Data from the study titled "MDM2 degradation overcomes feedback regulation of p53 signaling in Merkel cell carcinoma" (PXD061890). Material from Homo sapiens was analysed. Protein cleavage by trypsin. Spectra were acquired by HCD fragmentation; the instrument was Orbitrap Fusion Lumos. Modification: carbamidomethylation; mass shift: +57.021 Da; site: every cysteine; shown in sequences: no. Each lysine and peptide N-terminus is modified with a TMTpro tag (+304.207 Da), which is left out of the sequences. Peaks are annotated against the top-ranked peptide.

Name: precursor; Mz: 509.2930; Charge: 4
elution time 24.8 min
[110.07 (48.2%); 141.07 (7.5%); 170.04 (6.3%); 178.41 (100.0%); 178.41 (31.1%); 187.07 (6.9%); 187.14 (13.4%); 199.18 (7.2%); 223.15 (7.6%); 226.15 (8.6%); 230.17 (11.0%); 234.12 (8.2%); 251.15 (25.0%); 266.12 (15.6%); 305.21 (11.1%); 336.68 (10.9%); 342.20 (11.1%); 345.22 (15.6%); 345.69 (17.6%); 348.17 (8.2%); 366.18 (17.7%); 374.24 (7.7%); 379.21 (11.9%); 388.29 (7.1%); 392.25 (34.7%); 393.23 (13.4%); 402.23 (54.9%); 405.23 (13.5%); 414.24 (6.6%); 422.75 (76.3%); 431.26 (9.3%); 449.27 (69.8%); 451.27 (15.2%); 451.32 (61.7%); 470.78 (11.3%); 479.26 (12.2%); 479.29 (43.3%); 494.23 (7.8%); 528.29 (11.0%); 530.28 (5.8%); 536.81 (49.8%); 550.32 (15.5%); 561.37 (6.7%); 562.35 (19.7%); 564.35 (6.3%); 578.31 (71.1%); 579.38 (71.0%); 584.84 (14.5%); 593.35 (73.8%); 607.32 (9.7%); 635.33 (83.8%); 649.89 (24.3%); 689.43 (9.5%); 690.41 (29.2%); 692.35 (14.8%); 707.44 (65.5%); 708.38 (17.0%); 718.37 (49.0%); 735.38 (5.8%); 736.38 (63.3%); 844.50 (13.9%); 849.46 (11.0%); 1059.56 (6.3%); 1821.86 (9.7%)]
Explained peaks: 451.32 = y1 +K | 579.38 = y2 +Q | 707.44 = y3 +Q | 844.50 = y4 +H | 422.75 = y4(2+) | 479.29 = y5(2+) +L | 536.81 = y6(2+) +D | 593.35 = y7(2+) +L | 649.89 = y8(2+) +L | 392.25 = b1 +S | 449.27 = b2 +G | 578.31 = b3 +E | 635.33 = b4 +G | 736.38 = b5 +T | 849.46 = b6 +L | 561.37 = y2-18 | 562.35 = y2-17 | 689.43 = y3-18 | 690.41 = y3-17 | 414.24 = y4-17(2+) | 470.78 = y5-17(2+) | 528.29 = y6-17(2+) | 584.84 = y7-17(2+) | 431.26 = b2-18 | 718.37 = b5-18 | 1059.56 = b8-18 | 550.32 = a3 | 708.38 = a5 | 187.07 = internal-GE | 223.15 = internal-LH-28 | 251.15 = internal-LH | 266.12 = internal-HQ | 342.20 = internal-LLD | 366.18 = internal-DLH | 379.21 = internal-LHQ | 479.26 = internal-LDLH | 494.23 = internal-DLHQ | 110.07 = immonium H | 305.21 = cleaved tag
Best hit: SGEGTLLDLHQQK
Match confidence: confident
Molecular formula: C76[13C]14H150N20[15N]4O28; Mass error: +1.3 ppm; Share of listed intensity explained: 74%; Bonds covered: 12 of 12; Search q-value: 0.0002; From protein: Centrosomal protein of 131 kDa (CEP131, Q9UPN4); Taxon: Homo sapiens; Neutral mass: 2033.143 Da; Order not shown by the fragments: none